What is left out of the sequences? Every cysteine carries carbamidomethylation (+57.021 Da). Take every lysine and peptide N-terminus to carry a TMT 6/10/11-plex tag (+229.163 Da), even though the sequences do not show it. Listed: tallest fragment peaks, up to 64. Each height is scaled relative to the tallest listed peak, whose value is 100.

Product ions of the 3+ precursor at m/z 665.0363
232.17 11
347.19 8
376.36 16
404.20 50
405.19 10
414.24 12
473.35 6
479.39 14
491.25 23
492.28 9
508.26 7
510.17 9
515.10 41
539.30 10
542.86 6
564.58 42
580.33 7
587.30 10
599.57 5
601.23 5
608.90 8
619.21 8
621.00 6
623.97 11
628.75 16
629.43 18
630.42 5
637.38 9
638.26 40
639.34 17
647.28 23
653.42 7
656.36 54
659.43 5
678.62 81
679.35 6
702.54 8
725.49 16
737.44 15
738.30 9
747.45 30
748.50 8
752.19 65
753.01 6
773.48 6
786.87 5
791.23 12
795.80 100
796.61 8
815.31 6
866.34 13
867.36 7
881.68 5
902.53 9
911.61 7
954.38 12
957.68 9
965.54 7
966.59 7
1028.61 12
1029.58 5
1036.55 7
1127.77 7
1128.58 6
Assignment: YLLQPIAVEVFSGDGR
Reliability: confident
Runners-up: none close
Chemical formula: C89[13C]4H146N21[15N]O26
Precursor mass error: -0.6 ppm
Annotated peaks:
y2 232.17
y3 347.19
y4 404.20
y4 13C 405.19
b6^2 479.39
y5 491.25
y5 13C 492.28
b7^2 515.10
b8^2 564.58
y12^2 623.97
b9^2 628.75
y6 638.26
y6 13C 639.34
b10^2 678.62
y7 737.44
y7 13C 738.30
b4 747.45
b4 13C 748.50
b11^2 752.19
b12^2 795.80
y8 866.34
y8 13C 867.36
b14^2 881.68
b6 957.68
y9 965.54
b7 1028.61
b7 13C 1029.58
y10 1036.55
b8 1127.77

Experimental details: Sample organism: Homo sapiens. Conditions of this sample: fraction: 2. Protein digestion was performed with trypsin. Measured on Orbitrap Fusion Lumos (CID). Low-resolution MS/MS; allow 0.5 m/z on fragment masses.